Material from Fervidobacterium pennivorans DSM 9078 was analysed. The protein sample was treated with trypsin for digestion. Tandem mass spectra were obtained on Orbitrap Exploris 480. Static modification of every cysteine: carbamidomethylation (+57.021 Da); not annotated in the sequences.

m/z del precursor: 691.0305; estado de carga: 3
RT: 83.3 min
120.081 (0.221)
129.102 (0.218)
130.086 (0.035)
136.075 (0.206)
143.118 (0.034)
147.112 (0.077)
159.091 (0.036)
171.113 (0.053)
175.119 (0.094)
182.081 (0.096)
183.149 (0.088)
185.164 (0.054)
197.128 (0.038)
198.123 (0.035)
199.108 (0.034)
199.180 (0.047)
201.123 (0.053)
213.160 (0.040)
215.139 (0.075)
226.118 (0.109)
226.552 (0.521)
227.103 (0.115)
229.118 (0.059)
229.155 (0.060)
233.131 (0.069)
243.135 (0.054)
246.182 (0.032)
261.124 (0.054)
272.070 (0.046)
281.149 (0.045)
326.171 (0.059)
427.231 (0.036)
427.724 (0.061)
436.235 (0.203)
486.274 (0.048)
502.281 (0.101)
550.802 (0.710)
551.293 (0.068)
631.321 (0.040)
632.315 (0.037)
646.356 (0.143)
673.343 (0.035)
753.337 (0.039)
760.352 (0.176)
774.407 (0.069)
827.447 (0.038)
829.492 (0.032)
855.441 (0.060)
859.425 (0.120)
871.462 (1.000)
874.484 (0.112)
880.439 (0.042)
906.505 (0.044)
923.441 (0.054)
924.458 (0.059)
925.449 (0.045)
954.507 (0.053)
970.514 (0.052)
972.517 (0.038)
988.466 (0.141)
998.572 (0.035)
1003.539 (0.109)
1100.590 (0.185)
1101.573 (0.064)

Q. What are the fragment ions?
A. 175.119 -> y1, 646.356 -> y6, 774.407 -> y7, 871.462 -> y8, 436.235 -> y8++, 970.514 -> y9, 261.124 -> b2, 631.321 -> b6, 760.352 -> b7, 859.425 -> b8, 988.466 -> b9, 427.231 -> y8-H2O++, 427.724 -> y8-NH3++, 197.128 -> b2-CH4SO, 233.131 -> a2

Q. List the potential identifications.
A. M(+15.99)IAGELEVELVPQGTLAER
Confidence: almost certain, 99%